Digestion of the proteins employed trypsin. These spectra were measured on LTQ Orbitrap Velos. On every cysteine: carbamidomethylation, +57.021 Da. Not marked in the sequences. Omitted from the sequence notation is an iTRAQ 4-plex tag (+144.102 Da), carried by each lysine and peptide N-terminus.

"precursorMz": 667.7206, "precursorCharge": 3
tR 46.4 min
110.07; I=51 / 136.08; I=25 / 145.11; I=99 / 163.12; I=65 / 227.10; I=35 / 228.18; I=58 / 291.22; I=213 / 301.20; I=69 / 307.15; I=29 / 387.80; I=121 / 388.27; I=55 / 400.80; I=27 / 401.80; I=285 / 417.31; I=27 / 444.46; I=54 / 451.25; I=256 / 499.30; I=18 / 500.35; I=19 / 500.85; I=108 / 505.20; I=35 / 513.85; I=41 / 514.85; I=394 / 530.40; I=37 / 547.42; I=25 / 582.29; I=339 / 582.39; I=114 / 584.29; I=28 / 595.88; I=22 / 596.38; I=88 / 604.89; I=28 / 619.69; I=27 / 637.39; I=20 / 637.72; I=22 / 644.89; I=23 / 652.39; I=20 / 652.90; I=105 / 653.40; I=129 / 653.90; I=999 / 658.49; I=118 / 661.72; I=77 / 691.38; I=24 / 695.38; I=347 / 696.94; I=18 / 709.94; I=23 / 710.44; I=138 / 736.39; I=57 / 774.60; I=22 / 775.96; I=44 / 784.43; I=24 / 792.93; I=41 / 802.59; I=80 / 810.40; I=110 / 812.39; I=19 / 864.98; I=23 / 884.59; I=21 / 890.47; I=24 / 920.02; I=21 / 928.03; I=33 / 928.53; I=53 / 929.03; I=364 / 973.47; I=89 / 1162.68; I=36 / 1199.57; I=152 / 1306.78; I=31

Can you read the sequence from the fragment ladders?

The precursor at m/z 667.7206, charge 3+, has a neutral mass of 2000.140 Da.

Starting from water plus a proton (19.018), the y series reads from the C-terminus:
y1 291.22: +272.20 = K(+144.10)
y2 451.25: +160.03 = C(+57.02)
y3 582.29: +131.04 = M
y4 695.38: +113.09 = L/I
y5 810.40: +115.02 = D
y6 973.47: +163.07 = Y
y8 1199.57: +226.10 = a mass that would fit E + P
Interval from the last y ion to the full peptide (MH+): 801.58 = residues not identified by this step

b-ion series, N-terminus onward, starting at 1.007 (a proton):
b1 417.31: +416.30 = K(+144.10) with the terminal +144.10
b2 530.40: +113.09 = L/I
b3 802.59: +272.19 = K(+144.10)
b? 1306.78: +504.19 = residues not identified by this step

From these steps alone: KLK(226.10 Da)YDLMCK. L stands for leucine or isoleucine, which have the same mass.

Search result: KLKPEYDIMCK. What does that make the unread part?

The gap of 226.10 is PE, calculated 226.095.
The peptide's calculated mass is 2000.129 Da.

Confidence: 90%
Assignments:
y1 291.22
y2 451.25
y3 582.29
y4 695.38
y5 810.40
y6 973.47
y8 1199.57
y9²⁺ 736.39
y10²⁺ 792.93
b1 417.31
b2 530.40
b3 802.59
b3²⁺ 401.80
b5²⁺ 514.85
b6²⁺ 596.38
b7 1306.78
b7²⁺ 653.90
b8²⁺ 710.44
b9²⁺ 775.96
b7-H2O²⁺ 644.89
a3 774.60
prec-H2O³⁺ 661.72
int(PE) 227.10
int(PEYD) 505.20
Imm-Y 136.08
intact tag 145.11